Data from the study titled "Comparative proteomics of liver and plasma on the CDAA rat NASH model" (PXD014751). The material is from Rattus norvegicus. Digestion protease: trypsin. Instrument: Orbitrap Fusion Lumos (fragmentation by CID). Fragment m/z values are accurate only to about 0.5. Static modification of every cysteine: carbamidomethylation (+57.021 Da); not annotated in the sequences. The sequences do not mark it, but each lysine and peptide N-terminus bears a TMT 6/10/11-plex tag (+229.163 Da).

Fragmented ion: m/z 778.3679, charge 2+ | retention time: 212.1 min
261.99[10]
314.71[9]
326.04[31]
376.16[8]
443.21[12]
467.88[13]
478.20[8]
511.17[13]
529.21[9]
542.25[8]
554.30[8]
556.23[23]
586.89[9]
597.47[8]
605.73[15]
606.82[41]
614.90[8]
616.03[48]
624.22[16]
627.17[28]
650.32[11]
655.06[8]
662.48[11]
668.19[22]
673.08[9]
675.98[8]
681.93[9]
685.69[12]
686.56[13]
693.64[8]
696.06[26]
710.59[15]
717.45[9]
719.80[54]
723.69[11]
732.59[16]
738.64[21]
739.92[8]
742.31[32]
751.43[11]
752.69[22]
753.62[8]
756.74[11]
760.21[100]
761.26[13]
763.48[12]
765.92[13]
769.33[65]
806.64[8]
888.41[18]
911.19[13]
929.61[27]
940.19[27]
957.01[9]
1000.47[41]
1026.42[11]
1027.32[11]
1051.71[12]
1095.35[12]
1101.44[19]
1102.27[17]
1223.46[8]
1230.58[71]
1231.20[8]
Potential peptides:
1) WLSPSEATECF - 98%
Modified residues: only the fixed ones
Elemental formula: C67[13C]4H103N14[15N]O22S
Monoisotopic mass: 1554.7227 Da
Precursor error: -1.0 ppm
Explained intensity: 34%
Cleavages seen: 6 of 10
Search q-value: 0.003
Protein: Acyl-coenzyme A diphosphatase NUDT19 (Nudt19, Q6AYD9)
Location: 218-228
Peak annotations: 326.04 y2; 511.17 b2-H2O; 529.21 b2; 556.23 y4; 616.03 b3; 627.17 y5; 769.33 precursor-H2O++; 929.61 b6; 940.19 y8; 1000.47 b7; 1027.32 y9; 1101.44 b8; 1230.58 b9